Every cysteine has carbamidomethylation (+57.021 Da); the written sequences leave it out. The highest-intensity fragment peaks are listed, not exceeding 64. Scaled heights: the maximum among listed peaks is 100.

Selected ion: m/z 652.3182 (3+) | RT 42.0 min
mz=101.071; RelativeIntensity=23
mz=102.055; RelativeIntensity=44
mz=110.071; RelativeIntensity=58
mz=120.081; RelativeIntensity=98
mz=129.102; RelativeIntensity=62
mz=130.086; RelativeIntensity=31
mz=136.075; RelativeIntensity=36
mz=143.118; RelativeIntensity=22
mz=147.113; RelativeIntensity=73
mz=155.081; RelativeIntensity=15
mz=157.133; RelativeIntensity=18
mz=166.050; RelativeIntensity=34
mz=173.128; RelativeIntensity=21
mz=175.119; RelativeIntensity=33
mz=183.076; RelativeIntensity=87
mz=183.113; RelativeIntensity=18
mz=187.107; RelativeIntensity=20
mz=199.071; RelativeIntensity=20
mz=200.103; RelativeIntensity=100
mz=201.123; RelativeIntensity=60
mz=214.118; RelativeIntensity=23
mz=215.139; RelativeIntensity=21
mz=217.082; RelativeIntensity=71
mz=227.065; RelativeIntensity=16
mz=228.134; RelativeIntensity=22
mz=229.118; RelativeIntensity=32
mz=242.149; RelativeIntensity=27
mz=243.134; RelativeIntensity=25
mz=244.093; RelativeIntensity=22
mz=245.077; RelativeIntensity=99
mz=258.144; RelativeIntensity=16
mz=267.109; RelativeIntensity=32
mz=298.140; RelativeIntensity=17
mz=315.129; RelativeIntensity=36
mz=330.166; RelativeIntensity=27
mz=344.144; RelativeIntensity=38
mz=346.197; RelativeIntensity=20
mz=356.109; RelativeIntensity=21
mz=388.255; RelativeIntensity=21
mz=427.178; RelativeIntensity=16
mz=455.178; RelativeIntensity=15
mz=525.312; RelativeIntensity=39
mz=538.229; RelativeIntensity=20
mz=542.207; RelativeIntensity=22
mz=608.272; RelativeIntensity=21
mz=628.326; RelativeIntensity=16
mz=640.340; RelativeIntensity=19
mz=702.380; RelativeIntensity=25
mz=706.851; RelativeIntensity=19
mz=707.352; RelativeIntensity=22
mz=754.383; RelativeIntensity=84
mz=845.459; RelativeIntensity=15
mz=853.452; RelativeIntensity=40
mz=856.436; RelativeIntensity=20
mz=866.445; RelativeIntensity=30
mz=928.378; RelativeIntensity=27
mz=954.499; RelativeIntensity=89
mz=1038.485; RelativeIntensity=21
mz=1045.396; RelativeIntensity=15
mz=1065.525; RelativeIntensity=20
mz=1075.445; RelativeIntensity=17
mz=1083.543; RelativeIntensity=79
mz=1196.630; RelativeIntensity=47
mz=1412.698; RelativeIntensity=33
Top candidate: AQDEVSELQ[Deamidated]TVNDHLQK, confident
Mass error: +2.5 ppm; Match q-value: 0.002; Residues the ladder does not order: A1-Q2, E4-V5, S6-E7, L15-Q16
Fragment assignments: imm Q (101.07), imm E (102.06), imm H (110.07), y1-H2O+ (129.10), y1-NH3+ (130.09), y1+ (147.11), b2-NH3+ (183.08), b2+ (200.10), y2-NH3+ (258.14), b3+ (315.13), int SEL (330.17), int DEV (344.14), y3+ (388.26), y4+ (525.31), y5+ (640.34), y12++ (706.85), y12++ isotope (707.35), y6+ (754.38), y7+ (853.45), y8+ (954.50), y9-H2O+ (1065.53), y9+ (1083.54), y10+ (1196.63), y12+ (1412.70)

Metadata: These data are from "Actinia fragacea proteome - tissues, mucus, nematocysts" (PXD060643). The material is from Actinia fragacea. Recorded for this sample: extract: SDT buffer protein extract, trypsin digest. Peptides were generated by digestion with trypsin. Acquired on Q Exactive HF.